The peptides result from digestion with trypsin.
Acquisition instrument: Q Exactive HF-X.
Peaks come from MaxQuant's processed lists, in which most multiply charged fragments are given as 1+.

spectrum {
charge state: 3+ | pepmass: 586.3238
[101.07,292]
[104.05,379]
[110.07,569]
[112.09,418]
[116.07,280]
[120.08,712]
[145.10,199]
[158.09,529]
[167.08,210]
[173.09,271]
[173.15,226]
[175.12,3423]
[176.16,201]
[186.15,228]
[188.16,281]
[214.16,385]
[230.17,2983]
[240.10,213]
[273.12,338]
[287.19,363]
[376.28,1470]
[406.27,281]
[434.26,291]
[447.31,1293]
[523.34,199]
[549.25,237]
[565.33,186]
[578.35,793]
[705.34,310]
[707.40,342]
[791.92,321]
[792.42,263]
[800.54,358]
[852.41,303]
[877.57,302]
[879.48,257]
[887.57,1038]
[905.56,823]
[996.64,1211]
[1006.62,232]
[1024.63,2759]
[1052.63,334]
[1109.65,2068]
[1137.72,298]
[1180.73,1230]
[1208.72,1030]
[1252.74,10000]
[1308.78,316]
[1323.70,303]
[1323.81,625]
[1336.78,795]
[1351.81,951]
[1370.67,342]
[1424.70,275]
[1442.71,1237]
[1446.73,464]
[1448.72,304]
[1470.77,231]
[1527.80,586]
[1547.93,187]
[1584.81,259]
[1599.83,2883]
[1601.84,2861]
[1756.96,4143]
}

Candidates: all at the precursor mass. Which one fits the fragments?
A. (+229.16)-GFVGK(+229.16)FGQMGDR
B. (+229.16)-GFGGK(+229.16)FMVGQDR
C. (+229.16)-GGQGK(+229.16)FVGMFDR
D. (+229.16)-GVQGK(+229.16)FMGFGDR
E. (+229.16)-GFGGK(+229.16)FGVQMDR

Chosen: E ((+229.16)-GFGGK(+229.16)FGVQMDR). Matched ions (b and y): 6 for A, 10 for B, 4 for C, 4 for D and 14 for E.

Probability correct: 0.99
Marked peaks: 1756.96 (parent), 175.12 (y1), 230.17 (cleaved tag), 1024.63 (a6), 1109.65 (b7), 1180.73 (a8), 1208.72 (b8), 905.56 (b5), 1336.78 (b9), 120.08 (immonium F), 158.09 (y1-NH3), 112.09 (immonium R-NH3), 104.05 (immonium M), 287.19 (b1), 273.12 (y2-NH3), 1052.63 (b6), 791.92 (b11++), 1308.78 (a9), 705.34 (y6), 852.41 (y7), 1323.70 (y10), 877.57 (a5), 101.07 (immonium Q), 434.26 (b2), 406.27 (a2), 549.25 (y4), 1470.77 (y11)